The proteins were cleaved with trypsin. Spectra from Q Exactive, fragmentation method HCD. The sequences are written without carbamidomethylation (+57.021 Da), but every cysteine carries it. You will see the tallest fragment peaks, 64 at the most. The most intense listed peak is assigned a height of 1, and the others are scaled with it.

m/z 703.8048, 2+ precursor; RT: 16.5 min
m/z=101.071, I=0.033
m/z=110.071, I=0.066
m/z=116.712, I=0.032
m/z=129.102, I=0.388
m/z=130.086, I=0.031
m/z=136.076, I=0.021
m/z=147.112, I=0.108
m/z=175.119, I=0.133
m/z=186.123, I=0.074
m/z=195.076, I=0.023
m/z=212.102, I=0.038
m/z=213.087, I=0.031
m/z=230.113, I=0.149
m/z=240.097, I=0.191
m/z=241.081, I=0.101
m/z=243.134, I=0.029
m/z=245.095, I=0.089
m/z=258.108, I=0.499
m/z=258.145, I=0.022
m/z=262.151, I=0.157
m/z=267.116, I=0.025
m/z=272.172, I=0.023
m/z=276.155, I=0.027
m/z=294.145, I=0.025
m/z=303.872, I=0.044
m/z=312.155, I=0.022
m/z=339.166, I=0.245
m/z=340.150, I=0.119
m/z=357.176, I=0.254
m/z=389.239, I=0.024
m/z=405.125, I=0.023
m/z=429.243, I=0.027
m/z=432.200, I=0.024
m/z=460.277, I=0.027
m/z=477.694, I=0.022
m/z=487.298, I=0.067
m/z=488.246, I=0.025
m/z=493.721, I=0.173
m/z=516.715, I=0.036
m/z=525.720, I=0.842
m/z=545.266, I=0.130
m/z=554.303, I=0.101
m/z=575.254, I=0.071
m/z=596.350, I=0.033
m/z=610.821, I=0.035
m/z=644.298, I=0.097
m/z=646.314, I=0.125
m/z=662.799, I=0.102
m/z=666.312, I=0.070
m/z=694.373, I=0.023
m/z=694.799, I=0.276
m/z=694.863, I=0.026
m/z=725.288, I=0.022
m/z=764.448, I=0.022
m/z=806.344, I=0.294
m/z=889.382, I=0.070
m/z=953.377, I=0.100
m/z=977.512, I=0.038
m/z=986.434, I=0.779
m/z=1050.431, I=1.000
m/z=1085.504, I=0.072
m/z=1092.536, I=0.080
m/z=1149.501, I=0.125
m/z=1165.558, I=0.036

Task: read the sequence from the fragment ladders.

For precursor m/z 703.8048 and charge 2+: neutral mass 1405.595 Da.

Beginning at water plus a proton (19.018), read the y ions from the C-terminus:
y1 175.119: +156.101 = R
y2 262.151: +87.032 = S
y4 488.246: +226.095 = tentatively E + P, order unknown
y5 545.266: +57.020 = G
y6 646.314: +101.048 = T
y7 806.344: +160.030 = C(+57.02)
y8 953.377: +147.033 = M(+15.99)
y9 1050.431: +97.054 = P
y10 1149.501: +99.070 = V
From the final y ion to the whole peptide (MH+): 257.10 = tentatively A + W, or C(+57.02) + P, or E + Q, order unknown

b fragments, read from the N-terminus, starting with one proton (1.007):
b2 258.108: +257.101 = tentatively A + W, or C(+57.02) + P, or E + Q, order unknown
b3 357.176: +99.068 = V

From these steps alone: <gap 257.101>VPM(+15.99)CTG<gap 226.095>SR.

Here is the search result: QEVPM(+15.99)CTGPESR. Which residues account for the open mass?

Gap 257.101 -> QE (257.101)
Gap 226.095 -> PE (226.095)
Whole peptide: calculated 1405.597 Da, measured 1405.595.

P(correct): 0.99
Assigned peaks: y9 = 1050.43 | y9++ = 525.72 | y9-CH4SO = 986.43 | b2 = 258.11 | y7 = 806.34 | parent-H2O++ = 694.80 | b3 = 357.18 | b3-H2O = 339.17 | b2-H2O = 240.10 | y9-CH4SO++ = 493.72 | y2 = 262.15 | a2 = 230.11 | y1 = 175.12 | y5 = 545.27 | y6 = 646.31 | y10 = 1149.50 | b3-NH3 = 340.15 | b2-NH3 = 241.08 | y8 = 953.38 | int(PM(+15.99)) = 245.10 | y10-CH4SO = 1085.50 | y10++ = 575.25 | y8-CH4SO = 889.38 | y9-H2O++ = 516.72 | a1 = 101.07 | y4 = 488.25 | int(PM(+15.99)C) = 405.13